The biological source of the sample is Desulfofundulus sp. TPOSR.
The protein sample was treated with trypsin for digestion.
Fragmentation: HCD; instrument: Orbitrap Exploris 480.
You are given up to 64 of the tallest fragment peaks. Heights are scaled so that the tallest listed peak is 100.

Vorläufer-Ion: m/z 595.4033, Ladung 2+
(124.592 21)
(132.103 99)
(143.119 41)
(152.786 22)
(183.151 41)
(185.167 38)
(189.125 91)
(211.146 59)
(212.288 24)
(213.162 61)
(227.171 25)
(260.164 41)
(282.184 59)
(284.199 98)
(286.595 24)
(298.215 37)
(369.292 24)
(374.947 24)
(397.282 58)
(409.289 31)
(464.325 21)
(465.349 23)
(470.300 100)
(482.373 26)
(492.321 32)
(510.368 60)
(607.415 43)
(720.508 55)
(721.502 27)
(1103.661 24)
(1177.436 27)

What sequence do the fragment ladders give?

The precursor at m/z 595.4033, charge 2+, has a neutral mass of 1188.792 Da.

y-ion ladder, read starting at the C-terminus, from H2O plus a proton (19.018):
y1 132.103: +113.085 = L/I
y2 189.125: +57.022 = G
y3 260.164: +71.039 = A
y5 470.300: +210.136 = a gap consistent with L/I + P
Last y -> MH+ (whole peptide): 719.50 = a gap (residues unknown)

Series: b; read from: N-terminus; start: a proton (1.007):
b2 213.162: +212.155 = a gap consistent with L/I + V
b3 284.199: +71.037 = A
b4 397.282: +113.083 = L/I
b5 510.368: +113.086 = L/I
b6 607.415: +97.047 = P
b7 720.508: +113.093 = L/I

Partial sequence: <212.155>ALLPL<210.136>AGL. Mass does not tell L from I, so L stands for either.

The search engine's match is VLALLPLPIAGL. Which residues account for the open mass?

VL weighs 212.152, for the gap of 212.155.
PI weighs 210.137, for the gap of 210.136.
Whole peptide: calculated 1188.785 Da, measured 1188.792.

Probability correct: 0.99
Assignments:
ion	m/z
y1	132.103
LP-CO internal	183.151
a2	185.167
y2	189.125
LP internal	211.146
b2	213.162
y3	260.164
PIA internal	282.184
b3	284.199
LAL internal	298.215
a4	369.292
b4	397.282
y5	470.300
a5	482.373
PLPIA internal	492.321
b5	510.368
b6	607.415
b7	720.508